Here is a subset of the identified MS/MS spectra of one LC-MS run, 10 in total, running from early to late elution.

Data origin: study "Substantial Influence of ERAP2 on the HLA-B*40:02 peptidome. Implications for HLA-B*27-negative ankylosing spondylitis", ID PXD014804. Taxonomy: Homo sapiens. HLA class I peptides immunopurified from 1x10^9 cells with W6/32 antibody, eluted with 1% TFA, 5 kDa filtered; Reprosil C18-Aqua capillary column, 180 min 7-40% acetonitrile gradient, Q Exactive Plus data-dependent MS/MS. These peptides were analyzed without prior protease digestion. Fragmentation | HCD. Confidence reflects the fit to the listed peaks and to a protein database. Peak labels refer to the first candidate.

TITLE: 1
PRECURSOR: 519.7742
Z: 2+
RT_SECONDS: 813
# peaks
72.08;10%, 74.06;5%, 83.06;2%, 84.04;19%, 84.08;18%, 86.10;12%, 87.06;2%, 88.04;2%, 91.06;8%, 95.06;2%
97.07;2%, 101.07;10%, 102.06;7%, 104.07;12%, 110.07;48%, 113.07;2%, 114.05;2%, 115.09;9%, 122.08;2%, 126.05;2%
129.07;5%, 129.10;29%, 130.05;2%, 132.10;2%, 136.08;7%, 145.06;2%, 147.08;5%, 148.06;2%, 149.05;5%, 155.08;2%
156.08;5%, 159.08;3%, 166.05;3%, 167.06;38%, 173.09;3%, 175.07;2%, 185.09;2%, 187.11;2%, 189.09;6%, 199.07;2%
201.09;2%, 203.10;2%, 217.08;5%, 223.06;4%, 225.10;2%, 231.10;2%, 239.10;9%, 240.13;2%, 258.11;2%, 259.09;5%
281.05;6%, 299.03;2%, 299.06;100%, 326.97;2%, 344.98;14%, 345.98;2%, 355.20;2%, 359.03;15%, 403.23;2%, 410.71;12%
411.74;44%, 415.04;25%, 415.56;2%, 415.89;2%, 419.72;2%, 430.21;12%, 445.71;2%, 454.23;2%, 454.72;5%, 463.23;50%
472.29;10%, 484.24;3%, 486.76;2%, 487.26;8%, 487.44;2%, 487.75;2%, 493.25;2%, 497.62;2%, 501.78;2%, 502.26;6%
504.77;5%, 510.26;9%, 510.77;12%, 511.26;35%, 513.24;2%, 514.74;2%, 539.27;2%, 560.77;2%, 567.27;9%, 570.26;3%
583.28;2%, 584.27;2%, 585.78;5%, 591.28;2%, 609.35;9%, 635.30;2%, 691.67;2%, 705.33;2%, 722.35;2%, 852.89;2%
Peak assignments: 84.04: immonium E-H2O | 86.10: immonium L/I | 102.06: immonium E | 110.07: immonium H | 132.10: y1 | 189.09: a2 | 199.07: b2-H2O | 217.08: b2 | 403.23: y7-NH3++ | 410.71: b7++ | 411.74: y7++ | 430.21: b4 | 445.71: b8-NH3++ | 454.23: b8++ | 472.29: y4 | 510.77: parent-H2O++ | 511.26: parent-NH3++ | 539.27: a5 | 567.27: b5 | 609.35: y5
Candidate sequences:
1. SEGRHPRSL (0.95)
Calculated mass: 1037.5366 Da
Bonds covered: 5 of 8
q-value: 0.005
Neutral mass: 1037.534 Da

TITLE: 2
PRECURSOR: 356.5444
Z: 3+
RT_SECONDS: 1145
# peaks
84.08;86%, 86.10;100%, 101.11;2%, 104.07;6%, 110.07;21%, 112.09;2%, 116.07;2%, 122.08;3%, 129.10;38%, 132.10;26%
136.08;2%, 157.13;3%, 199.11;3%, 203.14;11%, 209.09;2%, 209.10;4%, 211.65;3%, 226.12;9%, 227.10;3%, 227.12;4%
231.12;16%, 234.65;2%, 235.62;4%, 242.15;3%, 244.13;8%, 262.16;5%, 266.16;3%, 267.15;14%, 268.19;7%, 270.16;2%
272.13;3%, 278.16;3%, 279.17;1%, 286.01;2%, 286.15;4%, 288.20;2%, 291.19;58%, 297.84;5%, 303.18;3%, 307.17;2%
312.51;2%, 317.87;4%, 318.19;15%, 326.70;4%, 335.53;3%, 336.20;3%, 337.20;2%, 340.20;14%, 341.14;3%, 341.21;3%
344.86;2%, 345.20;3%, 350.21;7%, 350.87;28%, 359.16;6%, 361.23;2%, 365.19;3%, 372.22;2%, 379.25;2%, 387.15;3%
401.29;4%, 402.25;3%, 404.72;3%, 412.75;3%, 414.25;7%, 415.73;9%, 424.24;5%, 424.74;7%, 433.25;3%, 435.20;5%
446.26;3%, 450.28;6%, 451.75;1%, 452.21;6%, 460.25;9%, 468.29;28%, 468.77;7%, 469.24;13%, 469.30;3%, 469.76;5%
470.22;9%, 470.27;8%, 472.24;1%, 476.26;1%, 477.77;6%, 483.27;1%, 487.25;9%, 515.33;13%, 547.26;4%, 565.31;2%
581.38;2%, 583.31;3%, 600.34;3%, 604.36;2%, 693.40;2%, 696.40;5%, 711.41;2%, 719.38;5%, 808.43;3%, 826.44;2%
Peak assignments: 84.08: immonium K-NH3 | 86.10: immonium L/I | 101.11: a1 | 110.07: immonium H | 132.10: y1 | 203.14: y2 | 209.10: int(HA) | 226.12: b2-H2O | 227.10: b2-NH3 | 234.65: y4++ | 235.62: b4-NH3++ | 244.13: b2 | 266.16: int(KH) | 291.19: y5++ | 337.20: int(KHA) | 340.20: y3 | 350.87: parent-NH3+++ | 359.16: int(DKD) | 372.22: b3 | 379.25: int(IKH) | 412.75: y7++ | 424.24: b7-H2O++ | 424.74: b7-NH3++ | 433.25: b7++ | 450.28: y4-H2O | 460.25: b8-NH3++ | 468.29: y4 | 468.77: b8++ | 469.24: b4-H2O | 470.22: b4-NH3 | 470.27: y8++ | 472.24: int(DKDI) | 487.25: b4 | 581.38: y5 | 583.31: b5-NH3 | 600.34: b5 | 696.40: y6
Candidate sequences:
1. KDKDIKHAL (0.99)
Calculated mass: 1066.6135 Da
Bonds covered: 8 of 8
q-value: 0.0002
Neutral mass: 1066.611 Da

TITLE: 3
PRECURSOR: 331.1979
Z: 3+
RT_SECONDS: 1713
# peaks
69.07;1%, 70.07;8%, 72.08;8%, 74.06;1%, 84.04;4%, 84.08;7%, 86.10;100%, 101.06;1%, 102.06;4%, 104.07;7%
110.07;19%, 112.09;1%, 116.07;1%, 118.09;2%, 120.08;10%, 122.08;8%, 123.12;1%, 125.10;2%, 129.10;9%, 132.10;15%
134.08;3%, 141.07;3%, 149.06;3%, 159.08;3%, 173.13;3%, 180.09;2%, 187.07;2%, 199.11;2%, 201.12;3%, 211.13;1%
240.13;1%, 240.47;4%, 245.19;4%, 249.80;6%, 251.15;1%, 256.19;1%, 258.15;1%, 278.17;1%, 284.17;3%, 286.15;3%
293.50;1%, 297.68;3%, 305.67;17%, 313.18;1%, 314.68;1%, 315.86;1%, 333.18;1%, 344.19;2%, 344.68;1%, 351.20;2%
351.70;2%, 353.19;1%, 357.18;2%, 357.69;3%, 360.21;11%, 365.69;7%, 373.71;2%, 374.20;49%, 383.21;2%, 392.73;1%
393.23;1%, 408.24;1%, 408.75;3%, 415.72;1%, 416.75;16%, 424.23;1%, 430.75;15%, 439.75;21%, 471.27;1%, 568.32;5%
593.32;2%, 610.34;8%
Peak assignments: 70.07: immonium P | 84.04: immonium E-H2O | 86.10: immonium L/I | 102.06: immonium E | 110.07: immonium H | 112.09: immonium R-NH3 | 132.10: y1 | 245.19: y2 | 251.15: int(HL) | 286.15: b2 | 305.67: b5++ | 357.18: b3 | 365.69: b6-NH3++ | 374.20: b6++ | 430.75: b7++ | 593.32: b5-NH3 | 610.34: b5
Candidate sequences:
1. REAPRHLL (0.99)
Calculated mass: 990.5723 Da
Bonds covered: 5 of 7
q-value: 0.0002
Neutral mass: 990.572 Da

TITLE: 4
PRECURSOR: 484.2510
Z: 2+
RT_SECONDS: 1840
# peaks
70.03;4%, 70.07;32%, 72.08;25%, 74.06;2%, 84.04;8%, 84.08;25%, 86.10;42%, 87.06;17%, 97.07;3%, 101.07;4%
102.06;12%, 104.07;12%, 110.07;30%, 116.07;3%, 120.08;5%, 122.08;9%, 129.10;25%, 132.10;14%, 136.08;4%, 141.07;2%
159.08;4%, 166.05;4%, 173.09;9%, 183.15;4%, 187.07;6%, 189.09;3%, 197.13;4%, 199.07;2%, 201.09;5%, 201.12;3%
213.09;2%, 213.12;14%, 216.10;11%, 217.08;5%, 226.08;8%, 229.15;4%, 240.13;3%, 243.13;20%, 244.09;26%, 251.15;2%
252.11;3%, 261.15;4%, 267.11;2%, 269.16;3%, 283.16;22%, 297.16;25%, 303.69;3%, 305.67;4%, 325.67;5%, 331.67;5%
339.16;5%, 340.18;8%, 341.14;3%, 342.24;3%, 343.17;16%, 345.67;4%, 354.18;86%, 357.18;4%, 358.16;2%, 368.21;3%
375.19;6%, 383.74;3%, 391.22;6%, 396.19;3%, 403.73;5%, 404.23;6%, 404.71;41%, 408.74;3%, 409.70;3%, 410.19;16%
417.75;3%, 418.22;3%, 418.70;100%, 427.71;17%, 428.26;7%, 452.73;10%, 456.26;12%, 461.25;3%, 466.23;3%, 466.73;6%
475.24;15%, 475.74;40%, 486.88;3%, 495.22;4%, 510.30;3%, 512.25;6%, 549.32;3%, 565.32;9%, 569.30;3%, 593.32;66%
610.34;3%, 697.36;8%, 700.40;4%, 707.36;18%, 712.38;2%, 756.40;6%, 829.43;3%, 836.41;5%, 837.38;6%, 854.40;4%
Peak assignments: 84.04: immonium E-H2O | 86.10: immonium L/I | 87.06: immonium N | 102.06: immonium E | 110.07: immonium H | 132.10: y1 | 159.08: a2 | 187.07: b2 | 216.10: int(NE-CO) | 226.08: int(NE-H2O) | 243.13: y2-H2O | 244.09: int(NE) | 251.15: int(IH) | 252.11: int(HN) | 261.15: y2 | 297.16: b5++ | 343.17: b3 | 345.67: b6-NH3++ | 354.18: b6++ | 357.18: y3-H2O | 358.16: y3-NH3 | 375.19: y3 | 391.22: y6++ | 409.70: b7-H2O++ | 410.19: b7-NH3++ | 418.70: b7++ | 428.26: a4 | 456.26: b4 | 475.24: parent-H2O++ | 475.74: parent-NH3++ | 495.22: y4-NH3 | 512.25: y4 | 565.32: a5 | 593.32: b5 | 707.36: b6
Candidate sequences:
1. ADRIHNEL (0.99)
Calculated mass: 966.4883 Da
Bonds covered: 6 of 7
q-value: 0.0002
Neutral mass: 966.487 Da

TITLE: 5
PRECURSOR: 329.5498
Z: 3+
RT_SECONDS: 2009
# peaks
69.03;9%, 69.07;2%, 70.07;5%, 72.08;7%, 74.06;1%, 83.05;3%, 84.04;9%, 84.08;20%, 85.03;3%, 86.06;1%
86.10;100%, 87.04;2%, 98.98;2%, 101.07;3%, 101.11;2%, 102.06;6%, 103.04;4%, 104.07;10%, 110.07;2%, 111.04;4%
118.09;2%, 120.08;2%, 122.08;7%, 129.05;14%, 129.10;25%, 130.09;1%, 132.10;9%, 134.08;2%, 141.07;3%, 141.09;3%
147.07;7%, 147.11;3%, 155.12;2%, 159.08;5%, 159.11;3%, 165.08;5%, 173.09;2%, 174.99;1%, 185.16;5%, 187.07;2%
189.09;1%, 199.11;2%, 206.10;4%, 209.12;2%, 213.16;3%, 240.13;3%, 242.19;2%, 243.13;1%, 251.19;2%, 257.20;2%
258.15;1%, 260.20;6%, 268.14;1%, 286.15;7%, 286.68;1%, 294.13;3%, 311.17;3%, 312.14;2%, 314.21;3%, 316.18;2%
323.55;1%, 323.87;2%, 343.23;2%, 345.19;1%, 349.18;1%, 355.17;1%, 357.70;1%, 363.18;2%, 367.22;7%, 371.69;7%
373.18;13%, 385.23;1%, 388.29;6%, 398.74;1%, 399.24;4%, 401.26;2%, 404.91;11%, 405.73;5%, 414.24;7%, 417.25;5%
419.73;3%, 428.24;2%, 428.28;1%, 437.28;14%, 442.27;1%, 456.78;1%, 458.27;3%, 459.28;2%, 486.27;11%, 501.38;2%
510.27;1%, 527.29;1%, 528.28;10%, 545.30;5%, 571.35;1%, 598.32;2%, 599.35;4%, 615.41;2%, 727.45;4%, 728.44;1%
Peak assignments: 84.04: immonium E-H2O | 84.08: immonium K-NH3 | 86.10: immonium L/I | 101.11: immonium K | 102.06: immonium E | 132.10: y1 | 242.19: y2-H2O | 251.19: y4++ | 260.20: y2 | 268.14: b2-H2O | 286.15: b2 | 323.55: parent-H2O+++ | 323.87: parent-NH3+++ | 345.19: a3 | 355.17: b3-H2O | 373.18: b3 | 388.29: y3 | 428.28: b7++ | 458.27: a4 | 486.27: b4 | 501.38: y4 | 599.35: b5
Candidate sequences:
1. RESLIKKI (0.95)
Calculated mass: 985.6284 Da
Bonds covered: 6 of 7
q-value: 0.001
Neutral mass: 985.628 Da

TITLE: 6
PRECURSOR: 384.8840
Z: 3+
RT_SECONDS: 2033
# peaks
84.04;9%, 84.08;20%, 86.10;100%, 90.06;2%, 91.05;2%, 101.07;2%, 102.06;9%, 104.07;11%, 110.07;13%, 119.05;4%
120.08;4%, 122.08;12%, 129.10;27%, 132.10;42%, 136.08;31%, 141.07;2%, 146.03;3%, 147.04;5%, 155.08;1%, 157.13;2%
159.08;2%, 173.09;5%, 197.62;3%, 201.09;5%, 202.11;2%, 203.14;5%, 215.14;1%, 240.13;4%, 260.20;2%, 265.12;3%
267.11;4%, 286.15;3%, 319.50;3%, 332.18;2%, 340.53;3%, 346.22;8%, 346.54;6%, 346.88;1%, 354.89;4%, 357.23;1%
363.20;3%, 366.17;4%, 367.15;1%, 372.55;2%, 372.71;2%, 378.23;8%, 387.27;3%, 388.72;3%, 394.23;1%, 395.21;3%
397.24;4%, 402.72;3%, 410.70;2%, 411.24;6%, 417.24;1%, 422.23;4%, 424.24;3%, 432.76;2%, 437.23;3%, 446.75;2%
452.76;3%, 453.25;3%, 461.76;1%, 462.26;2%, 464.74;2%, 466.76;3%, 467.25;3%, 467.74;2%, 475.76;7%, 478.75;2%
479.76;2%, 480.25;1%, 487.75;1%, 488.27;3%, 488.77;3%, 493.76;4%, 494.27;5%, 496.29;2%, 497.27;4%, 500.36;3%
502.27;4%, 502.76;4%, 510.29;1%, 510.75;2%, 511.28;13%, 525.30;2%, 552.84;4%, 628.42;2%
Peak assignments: 84.04: immonium E-H2O | 84.08: immonium K-NH3 | 86.10: immonium L/I | 102.06: immonium E | 110.07: immonium H | 132.10: y1 | 173.09: int(AE-CO) | 201.09: int(AE) | 203.14: y2 | 240.13: b2-H2O | 267.11: int(EH) | 332.18: y3 | 395.21: b3 | 402.72: b7-NH3++ | 411.24: b7++ | 466.76: b8-H2O++ | 475.76: b8++ | 502.27: b9-H2O++ | 502.76: b9-NH3++ | 511.28: b9++
Candidate sequences:
1. KEHKNLAEAL (0.90)
Calculated mass: 1151.6299 Da
Bonds covered: 4 of 9
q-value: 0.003
Neutral mass: 1151.630 Da

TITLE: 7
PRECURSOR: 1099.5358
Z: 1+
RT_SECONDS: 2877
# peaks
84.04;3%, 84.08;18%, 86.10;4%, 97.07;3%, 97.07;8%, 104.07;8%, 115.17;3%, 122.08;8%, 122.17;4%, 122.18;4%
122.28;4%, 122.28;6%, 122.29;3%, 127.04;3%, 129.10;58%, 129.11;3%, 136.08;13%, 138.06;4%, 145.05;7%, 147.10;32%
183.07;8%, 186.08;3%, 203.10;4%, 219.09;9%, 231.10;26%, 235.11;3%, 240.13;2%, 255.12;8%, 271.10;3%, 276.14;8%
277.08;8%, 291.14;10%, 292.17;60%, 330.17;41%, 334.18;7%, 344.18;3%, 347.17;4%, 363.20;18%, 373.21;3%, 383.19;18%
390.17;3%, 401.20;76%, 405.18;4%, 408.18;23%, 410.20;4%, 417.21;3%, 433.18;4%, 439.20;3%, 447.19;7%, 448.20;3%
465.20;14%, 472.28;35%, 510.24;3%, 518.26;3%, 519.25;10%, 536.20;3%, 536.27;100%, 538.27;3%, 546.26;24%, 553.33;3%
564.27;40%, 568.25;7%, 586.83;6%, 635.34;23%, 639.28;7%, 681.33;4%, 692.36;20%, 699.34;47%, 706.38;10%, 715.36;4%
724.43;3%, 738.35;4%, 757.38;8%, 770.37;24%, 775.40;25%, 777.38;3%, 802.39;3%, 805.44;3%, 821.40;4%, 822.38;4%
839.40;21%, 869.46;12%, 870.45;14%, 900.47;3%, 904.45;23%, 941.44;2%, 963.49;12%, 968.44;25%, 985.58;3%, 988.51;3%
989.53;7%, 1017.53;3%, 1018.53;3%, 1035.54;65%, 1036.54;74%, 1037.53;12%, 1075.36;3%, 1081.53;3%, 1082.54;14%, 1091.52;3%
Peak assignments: 84.04: immonium E-H2O | 84.08: immonium K-NH3 | 86.10: immonium L/I | 136.08: immonium Y | 203.10: a2 | 231.10: b2 | 235.11: int(AY) | 276.14: int(KM[Oxidation]) | 277.08: int(M[Oxidation]E) | 292.17: int(YK) | 330.17: b3 | 334.18: int(VAY) | 344.18: y3-CH4SO | 363.20: int(AYK) | 373.21: a4 | 383.19: b4-H2O | 390.17: y3-H2O | 401.20: b4 | 405.18: int(KM[Oxidation]E) | 408.18: y3 | 439.20: int(YKM[Oxidation]) | 472.28: y4-CH4SO | 510.24: int(AYKM[Oxidation]) | 518.26: y4-H2O | 519.25: y4-NH3 | 536.27: y4 | 546.26: b5-H2O | 564.27: b5 | 635.34: y5-CH4SO | 681.33: y5-H2O | 692.36: b6 | 699.34: y5 | 706.38: y6-CH4SO | 770.37: y6 | 775.40: b7-CH4SO | 839.40: b7 | 869.46: y7 | 904.45: b8-CH4SO | 968.44: b8 | 1035.54: parent-CH4SO | 1036.54: parent-CH4SO isotope | 1081.53: parent-H2O
Candidate sequences:
1. TEVAYKM[Oxidation]EL (0.99)
Calculated mass: 1098.5267 Da
Bonds covered: 7 of 8
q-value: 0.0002
Neutral mass: 1098.529 Da

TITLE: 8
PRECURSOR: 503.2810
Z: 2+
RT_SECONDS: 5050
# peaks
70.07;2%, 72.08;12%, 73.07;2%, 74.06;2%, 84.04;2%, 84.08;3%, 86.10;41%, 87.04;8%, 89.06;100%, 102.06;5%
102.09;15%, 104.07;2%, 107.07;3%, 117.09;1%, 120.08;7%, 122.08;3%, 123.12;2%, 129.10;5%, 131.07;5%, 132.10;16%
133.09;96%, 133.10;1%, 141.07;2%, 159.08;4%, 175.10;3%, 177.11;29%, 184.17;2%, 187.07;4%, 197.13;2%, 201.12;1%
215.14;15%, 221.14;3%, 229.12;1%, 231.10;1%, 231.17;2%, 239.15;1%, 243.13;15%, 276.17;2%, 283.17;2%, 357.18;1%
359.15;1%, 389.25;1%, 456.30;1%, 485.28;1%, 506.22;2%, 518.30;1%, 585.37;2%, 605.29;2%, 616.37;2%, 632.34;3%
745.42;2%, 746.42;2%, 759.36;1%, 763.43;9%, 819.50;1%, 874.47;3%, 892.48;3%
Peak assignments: 84.04: immonium E-H2O | 84.08: immonium K-NH3 | 86.10: immonium L/I | 102.06: immonium E | 120.08: immonium F | 132.10: y1 | 215.14: a2 | 243.13: b2 | 357.18: y3-H2O | 389.25: int(FKI) | 518.30: b4 | 616.37: y5 | 745.42: b6 | 746.42: y6-NH3 | 763.43: y6 | 874.47: b7 | 892.48: y7
Candidate sequences:
1. LEFKINEL (0.90)
Calculated mass: 1004.5542 Da
Bonds covered: 6 of 7
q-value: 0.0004
Neutral mass: 1004.547 Da

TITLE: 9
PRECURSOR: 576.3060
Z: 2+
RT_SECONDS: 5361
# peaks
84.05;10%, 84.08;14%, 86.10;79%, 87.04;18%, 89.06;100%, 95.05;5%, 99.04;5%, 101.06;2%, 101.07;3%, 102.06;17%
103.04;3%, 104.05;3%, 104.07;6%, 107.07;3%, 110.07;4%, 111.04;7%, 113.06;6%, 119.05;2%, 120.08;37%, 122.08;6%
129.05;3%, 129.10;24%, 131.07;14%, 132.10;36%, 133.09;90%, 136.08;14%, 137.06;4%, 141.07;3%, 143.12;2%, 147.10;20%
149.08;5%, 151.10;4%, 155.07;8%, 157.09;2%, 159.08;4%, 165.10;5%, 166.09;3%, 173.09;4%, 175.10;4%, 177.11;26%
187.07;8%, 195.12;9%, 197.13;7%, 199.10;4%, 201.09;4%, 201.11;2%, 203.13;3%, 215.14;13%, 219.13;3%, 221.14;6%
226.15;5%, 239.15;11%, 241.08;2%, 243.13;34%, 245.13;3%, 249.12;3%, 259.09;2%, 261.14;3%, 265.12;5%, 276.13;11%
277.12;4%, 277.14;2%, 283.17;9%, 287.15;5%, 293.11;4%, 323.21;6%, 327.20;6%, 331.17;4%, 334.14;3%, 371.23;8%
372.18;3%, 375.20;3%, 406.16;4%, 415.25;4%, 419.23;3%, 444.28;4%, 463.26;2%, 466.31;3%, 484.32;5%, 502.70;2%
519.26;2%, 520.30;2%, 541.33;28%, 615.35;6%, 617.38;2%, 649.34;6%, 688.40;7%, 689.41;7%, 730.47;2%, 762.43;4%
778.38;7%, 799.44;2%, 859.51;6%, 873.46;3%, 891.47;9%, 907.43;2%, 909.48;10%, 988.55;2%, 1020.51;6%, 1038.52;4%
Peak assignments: 84.05: immonium E-H2O | 84.08: immonium K-NH3 | 86.10: immonium L/I | 102.06: immonium E | 104.05: immonium M | 120.08: immonium F | 132.10: y1 | 215.14: a2 | 243.13: b2 | 261.14: y2 | 371.23: b3 | 372.18: y3-H2O | 406.16: int(FEE) | 466.31: b4-H2O | 484.32: b4 | 520.30: int(KLMF) | 615.35: b5 | 762.43: b6 | 873.46: b7-H2O | 891.47: b7 | 909.48: y7 | 1020.51: b8 | 1038.52: y8
Candidate sequences:
1. LEKLMFEEL (0.99)
Calculated mass: 1150.5944 Da
Bonds covered: 8 of 8
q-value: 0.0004
Neutral mass: 1150.597 Da

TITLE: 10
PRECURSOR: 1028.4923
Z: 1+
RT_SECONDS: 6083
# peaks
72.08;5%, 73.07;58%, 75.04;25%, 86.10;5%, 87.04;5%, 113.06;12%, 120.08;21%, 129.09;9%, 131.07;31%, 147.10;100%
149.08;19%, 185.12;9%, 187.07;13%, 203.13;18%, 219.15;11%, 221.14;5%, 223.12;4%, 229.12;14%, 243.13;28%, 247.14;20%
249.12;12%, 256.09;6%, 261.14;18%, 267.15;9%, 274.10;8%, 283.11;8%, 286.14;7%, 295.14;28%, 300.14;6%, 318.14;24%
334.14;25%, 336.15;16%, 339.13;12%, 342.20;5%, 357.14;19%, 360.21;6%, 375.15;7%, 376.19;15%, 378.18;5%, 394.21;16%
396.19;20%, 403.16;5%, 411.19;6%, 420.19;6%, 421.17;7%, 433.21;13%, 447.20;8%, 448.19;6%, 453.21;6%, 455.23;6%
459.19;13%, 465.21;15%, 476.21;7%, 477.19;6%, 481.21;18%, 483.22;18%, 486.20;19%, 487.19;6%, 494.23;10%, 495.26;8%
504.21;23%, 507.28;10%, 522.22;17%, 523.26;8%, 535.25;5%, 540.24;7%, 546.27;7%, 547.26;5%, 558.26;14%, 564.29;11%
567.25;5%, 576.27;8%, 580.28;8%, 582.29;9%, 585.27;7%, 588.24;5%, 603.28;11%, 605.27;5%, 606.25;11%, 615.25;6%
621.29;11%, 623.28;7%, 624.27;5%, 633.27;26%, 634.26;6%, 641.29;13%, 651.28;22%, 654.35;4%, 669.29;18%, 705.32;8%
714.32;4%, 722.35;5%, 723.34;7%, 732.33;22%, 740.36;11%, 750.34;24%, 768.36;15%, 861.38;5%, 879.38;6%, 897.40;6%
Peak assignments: 72.08: immonium V | 86.10: immonium L/I | 120.08: immonium F | 187.07: b2 | 243.13: y2-H2O | 261.14: y2 | 274.10: b3 | 342.20: y3-H2O | 357.14: b4-H2O | 360.21: y3 | 375.15: b4 | 494.23: a5 | 504.21: b5-H2O | 507.28: y4 | 522.22: b5 | 641.29: a6 | 651.28: b6-H2O | 654.35: y5 | 669.29: b6 | 740.36: a7 | 750.34: b7-H2O | 768.36: b7 | 879.38: b8-H2O | 897.40: b8
Candidate sequences:
1. GESTFFVEL (0.99)
Calculated mass: 1027.4862 Da
Bonds covered: 7 of 8
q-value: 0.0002
Neutral mass: 1027.485 Da